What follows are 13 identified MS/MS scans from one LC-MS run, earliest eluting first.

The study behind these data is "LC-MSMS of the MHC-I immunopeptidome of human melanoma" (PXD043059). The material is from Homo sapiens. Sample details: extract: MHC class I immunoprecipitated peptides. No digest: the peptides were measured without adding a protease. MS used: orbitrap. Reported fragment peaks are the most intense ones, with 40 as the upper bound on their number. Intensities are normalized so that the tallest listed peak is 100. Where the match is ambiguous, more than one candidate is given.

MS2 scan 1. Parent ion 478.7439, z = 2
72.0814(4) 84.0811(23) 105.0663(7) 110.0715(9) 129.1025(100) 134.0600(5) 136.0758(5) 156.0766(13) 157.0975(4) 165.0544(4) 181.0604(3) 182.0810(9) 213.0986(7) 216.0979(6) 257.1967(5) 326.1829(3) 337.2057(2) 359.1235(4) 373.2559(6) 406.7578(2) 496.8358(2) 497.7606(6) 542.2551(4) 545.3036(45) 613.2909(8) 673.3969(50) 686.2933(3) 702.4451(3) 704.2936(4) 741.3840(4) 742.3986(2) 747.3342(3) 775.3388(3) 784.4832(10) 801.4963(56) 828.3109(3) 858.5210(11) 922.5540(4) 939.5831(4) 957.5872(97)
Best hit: SQKASELGH
Conf.: 0.90
Chemical formula: C39H65N13O15
Bond coverage: 6 of 8
Protein match: ADP-ribosylation factor GTPase-activating protein 1 (ARFGAP1, Q8N6T3)
Measured neutral mass: 955.473 Da
Order taken from the database: S1-Q2, S5-E6
Labelled peaks:
84.0811  imm. K-NH3
110.0715  imm. H
156.0766  y1
213.0986  y2
216.0979  b2
326.1829  y3
542.2551  y5
613.2909  y6
741.3840  y7

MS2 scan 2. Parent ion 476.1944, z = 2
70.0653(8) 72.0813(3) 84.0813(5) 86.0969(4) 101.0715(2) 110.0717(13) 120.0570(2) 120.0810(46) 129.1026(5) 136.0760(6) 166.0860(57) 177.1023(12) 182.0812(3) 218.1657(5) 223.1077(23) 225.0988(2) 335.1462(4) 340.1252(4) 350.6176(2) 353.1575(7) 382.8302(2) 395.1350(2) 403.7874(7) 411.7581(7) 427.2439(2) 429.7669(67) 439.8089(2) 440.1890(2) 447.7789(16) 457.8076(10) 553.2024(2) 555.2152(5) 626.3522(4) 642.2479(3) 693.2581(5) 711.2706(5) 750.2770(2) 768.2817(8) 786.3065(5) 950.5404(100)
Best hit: SQHSDSSGF
Conf.: 0.99
Chemical formula: C38H54N12O17
Bond coverage: 6 of 8
Protein match: Protein ITPRID2 (ITPRID2, P28290)
Measured neutral mass: 950.374 Da
Order taken from the database: S1-H3
Labelled peaks:
101.0715  imm. Q
110.0717  imm. H
120.0810  imm. F
166.0860  y1
223.1077  y2
335.1462  b3-H2O
340.1252  HSD internal
353.1575  b3
440.1890  b4
555.2152  b5
642.2479  b6
711.2706  b7-H2O
786.3065  b8

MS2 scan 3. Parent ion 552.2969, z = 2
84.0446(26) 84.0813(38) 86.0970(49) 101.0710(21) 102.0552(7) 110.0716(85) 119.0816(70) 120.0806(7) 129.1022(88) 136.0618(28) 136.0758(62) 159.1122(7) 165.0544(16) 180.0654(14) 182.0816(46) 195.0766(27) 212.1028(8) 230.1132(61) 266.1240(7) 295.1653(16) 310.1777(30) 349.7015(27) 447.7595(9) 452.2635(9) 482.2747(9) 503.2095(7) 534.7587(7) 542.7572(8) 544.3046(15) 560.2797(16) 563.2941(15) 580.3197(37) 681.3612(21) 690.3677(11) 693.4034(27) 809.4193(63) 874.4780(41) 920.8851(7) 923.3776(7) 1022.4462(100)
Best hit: TQSKVHQLY
Conf.: 0.99
Chemical formula: C49H78N14O15
Bond coverage: 5 of 8
Protein match: Dynactin subunit 2 (DCTN2, Q13561)
Measured neutral mass: 1102.579 Da
Order taken from the database: T1-Q2, S3-V5
Labelled peaks:
84.0446  imm. Q-NH3
84.0813  imm. K-NH3
86.0970  imm. L/I
101.0710  imm. Q
110.0716  imm. H
136.0758  imm. Y
182.0816  y1
212.1028  b2-H2O
230.1132  b2
266.1240  HQ internal
295.1653  y2
452.2635  SKVH internal
544.3046  b5
560.2797  y4
681.3612  b6
809.4193  b7
874.4780  y7

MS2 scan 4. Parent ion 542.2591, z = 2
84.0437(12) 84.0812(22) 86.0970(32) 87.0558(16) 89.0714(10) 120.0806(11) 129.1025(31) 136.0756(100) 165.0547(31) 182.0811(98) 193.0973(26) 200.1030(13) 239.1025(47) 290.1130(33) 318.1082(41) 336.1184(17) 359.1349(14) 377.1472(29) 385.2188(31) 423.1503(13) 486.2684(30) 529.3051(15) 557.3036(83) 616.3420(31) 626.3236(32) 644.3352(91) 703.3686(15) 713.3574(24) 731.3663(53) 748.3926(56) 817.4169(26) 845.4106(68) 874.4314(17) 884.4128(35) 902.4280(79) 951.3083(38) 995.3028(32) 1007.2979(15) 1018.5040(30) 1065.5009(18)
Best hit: RLDTASSNGY
Conf.: 0.99
Chemical formula: C44H70N14O18
Bond coverage: 7 of 9
Protein match: Rho GTPase-activating protein 42 (ARHGAP42, A6NI28)
Measured neutral mass: 1082.504 Da
Order taken from the database: R1-D3
Labelled peaks:
86.0970  imm. L/I
87.0558  imm. N
136.0756  imm. Y
182.0811  y1
239.1025  y2
336.1184  y3-NH3
385.2188  b3
423.1503  y4-NH3
486.2684  b4
529.3051  a5
557.3036  b5
616.3420  a6
626.3236  b6-H2O
644.3352  b6
703.3686  a7
713.3574  b7-H2O
731.3663  b7
817.4169  a8
845.4106  b8
874.4314  a9
884.4128  b9-H2O
902.4280  b9

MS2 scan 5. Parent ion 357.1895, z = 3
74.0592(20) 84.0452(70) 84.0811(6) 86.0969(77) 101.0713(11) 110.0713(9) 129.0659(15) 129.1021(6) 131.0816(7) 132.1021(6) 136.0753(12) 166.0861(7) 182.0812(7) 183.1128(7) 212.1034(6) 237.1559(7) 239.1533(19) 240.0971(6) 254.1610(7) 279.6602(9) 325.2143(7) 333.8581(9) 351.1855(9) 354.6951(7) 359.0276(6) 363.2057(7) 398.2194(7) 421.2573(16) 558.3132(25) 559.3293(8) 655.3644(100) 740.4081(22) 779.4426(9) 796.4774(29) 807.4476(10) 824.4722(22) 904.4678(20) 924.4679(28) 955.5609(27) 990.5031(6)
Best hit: QQGTPHRVF
Conf.: 0.99
Chemical formula: C47H72N16O13
Bond coverage: 4 of 8
Protein match: Latexin (LXN, Q9BS40)
Measured neutral mass: 1068.547 Da
Order taken from the database: Q1-T4, R7-V8
Labelled peaks:
74.0592  imm. T
84.0452  imm. Q-NH3
101.0713  a1
110.0713  imm. H
166.0861  y1
240.0971  b2-NH3
279.6602  y4²⁺
351.1855  precursor-H2O³⁺
398.2194  y7-H2O²⁺
421.2573  y3
558.3132  y4
655.3644  y5
904.4678  b8
924.4679  y8-NH3

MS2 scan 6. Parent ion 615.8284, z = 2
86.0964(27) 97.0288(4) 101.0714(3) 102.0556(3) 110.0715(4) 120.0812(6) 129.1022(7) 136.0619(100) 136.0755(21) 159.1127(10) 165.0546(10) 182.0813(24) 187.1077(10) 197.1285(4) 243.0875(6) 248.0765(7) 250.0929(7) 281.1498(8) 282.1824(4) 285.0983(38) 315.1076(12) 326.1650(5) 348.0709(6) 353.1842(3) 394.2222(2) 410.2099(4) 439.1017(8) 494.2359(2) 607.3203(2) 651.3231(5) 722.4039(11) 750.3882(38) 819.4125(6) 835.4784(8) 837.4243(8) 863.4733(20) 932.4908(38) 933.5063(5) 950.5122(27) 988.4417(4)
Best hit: KQHQEVISVY
Conf.: 0.99
Chemical formula: C55H87N15O17
Bond coverage: 6 of 9
Protein match: Ankycorbin (RAI14, Q9P0K7)
Measured neutral mass: 1229.642 Da
Order taken from the database: K1-H3, Q4-E5
Labelled peaks:
86.0964  imm. L/I
101.0714  imm. Q
102.0556  imm. E
110.0715  imm. H
136.0755  imm. Y
159.1127  SV-CO internal
182.0813  y1
187.1077  SV internal
281.1498  y2
326.1650  b5²⁺
394.2222  b3
494.2359  HQEV internal
607.3203  precursor-NH3²⁺
651.3231  b5
750.3882  b6
819.4125  y7-H2O
835.4784  a7
837.4243  y7
863.4733  b7
932.4908  b8-H2O
950.5122  b8

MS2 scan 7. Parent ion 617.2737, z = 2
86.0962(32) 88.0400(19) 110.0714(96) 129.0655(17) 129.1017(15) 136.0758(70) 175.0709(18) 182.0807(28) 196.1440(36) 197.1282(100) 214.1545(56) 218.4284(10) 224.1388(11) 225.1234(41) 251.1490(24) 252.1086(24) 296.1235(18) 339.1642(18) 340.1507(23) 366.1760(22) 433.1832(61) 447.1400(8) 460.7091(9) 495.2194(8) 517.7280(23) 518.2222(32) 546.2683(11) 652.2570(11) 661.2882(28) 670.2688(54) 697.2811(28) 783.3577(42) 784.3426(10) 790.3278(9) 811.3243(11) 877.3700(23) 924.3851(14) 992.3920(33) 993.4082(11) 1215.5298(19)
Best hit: QLDSEDLHNY
Conf.: 0.99
Chemical formula: C52H76N14O21
Bond coverage: 8 of 9
Protein match: Telomere-associated protein RIF1 (RIF1, Q5UIP0)
Measured neutral mass: 1232.533 Da
Order taken from the database: Q1-L2
Labelled peaks:
86.0962  imm. L/I
88.0400  imm. D
110.0714  imm. H
136.0758  imm. Y
182.0807  y1
214.1545  a2
224.1388  b2-H2O
225.1234  b2-NH3
251.1490  LH internal
252.1086  HN internal
296.1235  y2
339.1642  b3-H2O
340.1507  b3-NH3
366.1760  DLH internal
433.1832  y3
460.7091  b8-H2O²⁺
495.2194  EDLH internal
517.7280  b9-H2O²⁺
518.2222  b9-NH3²⁺
546.2683  y4
661.2882  y5
670.2688  b6-H2O
783.3577  b7-H2O
784.3426  b7-NH3
790.3278  y6
877.3700  y7
992.3920  y8

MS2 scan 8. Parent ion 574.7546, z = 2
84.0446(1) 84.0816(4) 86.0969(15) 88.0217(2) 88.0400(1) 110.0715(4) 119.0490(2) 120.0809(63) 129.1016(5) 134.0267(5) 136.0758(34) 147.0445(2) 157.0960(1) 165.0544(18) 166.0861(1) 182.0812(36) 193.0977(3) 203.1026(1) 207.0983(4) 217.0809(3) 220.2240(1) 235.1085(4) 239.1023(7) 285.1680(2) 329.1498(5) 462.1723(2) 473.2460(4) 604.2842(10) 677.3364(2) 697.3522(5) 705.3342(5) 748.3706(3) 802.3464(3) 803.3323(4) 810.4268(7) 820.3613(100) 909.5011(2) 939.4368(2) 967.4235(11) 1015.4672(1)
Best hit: RQTSMTDFY
Conf.: 0.99
Chemical formula: C49H73N13O17S
Bond coverage: 6 of 8
Protein match: Cyclin-dependent kinase inhibitor 1 (CDKN1A, P38936)
Measured neutral mass: 1147.495 Da
Order taken from the database: R1-Q2, T3-S4
Labelled peaks:
84.0446  imm. Q-NH3
88.0400  imm. D
120.0809  imm. F
136.0758  imm. Y
182.0812  y1
217.0809  TD internal
285.1680  b2
329.1498  y2
473.2460  b4
604.2842  b5
677.3364  a6
705.3342  b6
802.3464  b7-H2O
803.3323  b7-NH3
820.3613  b7
939.4368  a8
967.4235  b8

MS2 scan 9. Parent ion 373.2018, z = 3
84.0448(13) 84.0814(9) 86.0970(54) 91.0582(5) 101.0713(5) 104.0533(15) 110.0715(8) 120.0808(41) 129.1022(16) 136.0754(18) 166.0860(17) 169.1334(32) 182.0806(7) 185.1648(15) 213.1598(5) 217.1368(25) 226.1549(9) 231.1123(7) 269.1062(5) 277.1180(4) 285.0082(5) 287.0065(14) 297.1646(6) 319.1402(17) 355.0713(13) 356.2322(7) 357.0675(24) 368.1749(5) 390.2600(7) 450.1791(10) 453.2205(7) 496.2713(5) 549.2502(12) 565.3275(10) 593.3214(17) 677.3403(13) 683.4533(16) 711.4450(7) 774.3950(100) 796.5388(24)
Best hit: VLMPKVMHY
Conf.: 0.99
Chemical formula: C52H84N12O11S2
Bond coverage: 7 of 8
Protein match: Scavenger receptor class B member 1 (SCARB1, Q8WTV0)
Measured neutral mass: 1116.584 Da
Order taken from the database: V1-L2
Labelled peaks:
84.0814  imm. K-NH3
86.0970  imm. L/I
104.0533  imm. M
110.0715  imm. H
136.0754  imm. Y
182.0806  y1
185.1648  a2
213.1598  b2
226.1549  PK internal
269.1062  MH internal
319.1402  y2
368.1749  VMH internal
450.1791  y3
453.2205  y7²⁺
496.2713  KVMH internal
549.2502  y4
593.3214  PKVMH internal
677.3403  y5
774.3950  y6

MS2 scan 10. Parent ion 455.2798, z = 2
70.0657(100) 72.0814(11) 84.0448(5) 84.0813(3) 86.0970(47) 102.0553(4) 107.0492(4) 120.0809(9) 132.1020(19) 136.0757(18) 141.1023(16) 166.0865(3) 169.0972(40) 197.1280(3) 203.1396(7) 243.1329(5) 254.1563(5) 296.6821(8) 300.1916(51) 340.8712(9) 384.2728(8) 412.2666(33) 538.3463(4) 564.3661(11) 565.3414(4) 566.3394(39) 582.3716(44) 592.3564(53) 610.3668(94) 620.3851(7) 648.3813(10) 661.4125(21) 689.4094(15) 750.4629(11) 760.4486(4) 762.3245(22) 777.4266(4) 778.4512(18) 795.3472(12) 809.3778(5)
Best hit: RAALPTPAL
Conf.: 0.99
Chemical formula: C41H72N12O11
Bond coverage: 4 of 8
Protein match: Tyrosine-protein phosphatase non-receptor type 23 (PTPN23, Q9H3S7)
Measured neutral mass: 908.545 Da
Order taken from the database: R1-L4, P5-T6
Labelled peaks:
70.0657  imm. P
86.0970  imm. L/I
132.1020  y1
141.1023  PA-CO internal
169.0972  PA internal
203.1396  y2
296.6821  b6-H2O²⁺
300.1916  y3
384.2728  a4
412.2666  b4
582.3716  a6
592.3564  b6-H2O
610.3668  b6
689.4094  b7-H2O
750.4629  a8
760.4486  b8-H2O
778.4512  b8

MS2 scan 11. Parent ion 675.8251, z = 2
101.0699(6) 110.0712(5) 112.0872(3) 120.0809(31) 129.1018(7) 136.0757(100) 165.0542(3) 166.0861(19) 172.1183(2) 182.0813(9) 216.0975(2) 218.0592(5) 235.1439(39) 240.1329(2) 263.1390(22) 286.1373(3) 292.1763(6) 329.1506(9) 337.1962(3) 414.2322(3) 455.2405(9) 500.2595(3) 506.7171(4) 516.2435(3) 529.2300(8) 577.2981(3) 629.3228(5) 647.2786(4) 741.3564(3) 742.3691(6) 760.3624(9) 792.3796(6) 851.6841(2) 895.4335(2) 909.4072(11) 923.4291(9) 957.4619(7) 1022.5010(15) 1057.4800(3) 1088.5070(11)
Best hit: VYMSQKGDLYF
Conf.: 0.99
Chemical formula: C63H91N13O18S
Bond coverage: 6 of 10
Protein match: Neural cell adhesion molecule L1-like protein (CHL1, O00533)
Measured neutral mass: 1349.636 Da
Order taken from the database: V1-Y2, S4-Q5, K6-D8
Labelled peaks:
101.0699  imm. Q
120.0809  imm. F
136.0757  imm. Y
166.0861  y1
216.0975  SQ internal
235.1439  a2
263.1390  b2
286.1373  GDL internal
329.1506  y2
414.2322  KGDL internal
742.3691  y6
909.4072  b8
957.4619  y8
1022.5010  b9
1088.5070  y9

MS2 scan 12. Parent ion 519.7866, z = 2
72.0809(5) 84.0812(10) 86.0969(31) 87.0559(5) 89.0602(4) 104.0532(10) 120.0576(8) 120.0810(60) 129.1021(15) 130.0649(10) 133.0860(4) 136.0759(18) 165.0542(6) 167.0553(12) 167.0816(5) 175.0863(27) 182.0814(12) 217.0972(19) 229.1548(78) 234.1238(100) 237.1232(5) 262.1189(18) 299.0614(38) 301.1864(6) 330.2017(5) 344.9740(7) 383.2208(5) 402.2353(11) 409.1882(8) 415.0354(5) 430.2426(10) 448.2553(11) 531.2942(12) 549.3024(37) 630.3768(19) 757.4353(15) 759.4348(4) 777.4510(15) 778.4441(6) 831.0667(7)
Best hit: NFFTKATPL
Conf.: 0.99
Chemical formula: C50H75N11O13
Bond coverage: 4 of 8
Protein match: Proliferating cell nuclear antigen (PCNA, P12004)
Measured neutral mass: 1037.559 Da
Order taken from the database: N1-F2, T4-A6, P8-L9
Labelled peaks:
84.0812  imm. K-NH3
86.0969  imm. L/I
87.0559  a1
120.0810  imm. F
229.1548  y2
234.1238  a2
262.1189  b2
301.1864  TKA internal
330.2017  y3
402.2353  TKAT internal
409.1882  b3
448.2553  FTKA internal
630.3768  y6
759.4348  y7-H2O
777.4510  y7

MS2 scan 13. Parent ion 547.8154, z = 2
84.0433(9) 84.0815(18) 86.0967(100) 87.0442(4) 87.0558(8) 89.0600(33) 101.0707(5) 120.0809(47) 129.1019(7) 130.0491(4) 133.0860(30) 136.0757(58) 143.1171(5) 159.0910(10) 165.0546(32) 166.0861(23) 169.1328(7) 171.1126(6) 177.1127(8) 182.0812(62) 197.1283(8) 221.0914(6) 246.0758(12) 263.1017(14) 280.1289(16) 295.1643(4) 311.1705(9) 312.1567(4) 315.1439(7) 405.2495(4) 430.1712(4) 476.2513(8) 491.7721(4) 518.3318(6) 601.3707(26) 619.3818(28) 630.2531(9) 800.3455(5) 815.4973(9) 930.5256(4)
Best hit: KYLLTPVNF
Conf.: 0.99
Chemical formula: C54H83N11O13
Bond coverage: 5 of 8
Protein match: 5' exonuclease Apollo (DCLRE1B, Q9H816)
Measured neutral mass: 1093.616 Da
Order taken from the database: K1-L3, P6-V7
Labelled peaks:
84.0815  imm. K-NH3
86.0967  imm. L/I
87.0558  imm. N
120.0809  imm. F
136.0757  imm. Y
166.0861  y1
169.1328  PV-CO internal
197.1283  PV internal
263.1017  y2-NH3
280.1289  y2
311.1705  PVN internal
405.2495  b3
476.2513  y4
518.3318  b4
601.3707  b5-H2O
619.3818  b5
815.4973  b7